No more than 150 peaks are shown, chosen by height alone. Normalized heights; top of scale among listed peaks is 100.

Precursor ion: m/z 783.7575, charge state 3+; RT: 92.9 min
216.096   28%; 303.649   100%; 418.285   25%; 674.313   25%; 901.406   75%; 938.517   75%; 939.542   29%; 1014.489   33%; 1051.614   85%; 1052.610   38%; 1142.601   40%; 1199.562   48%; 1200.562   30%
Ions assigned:
* 901.41 = y7
* 1014.49 = y8
* 1199.56 = y10
* 938.52 = b9
* 1051.61 = b10
* 1052.61 = b10 isotope
* 1200.56 = y10 isotope
ID: KAPQIIASELVGQINNSYFEK, 0.90
Error: +5.6 ppm
Intensity explained: 61%
Stretches of unproven order: K1-E9, G12-Q13, N15-K21

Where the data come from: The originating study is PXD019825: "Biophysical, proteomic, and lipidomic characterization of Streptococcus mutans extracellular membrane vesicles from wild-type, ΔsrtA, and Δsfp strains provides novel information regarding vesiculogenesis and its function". In terms of species, the sample is from Streptococcus mutans serotype C. Recorded for this sample: material: cytoplasmic membrane; medium: Terleckyj defined medium; genotype: sfp deletion. The proteins underwent trypsin digestion. Run on Q Exactive HF.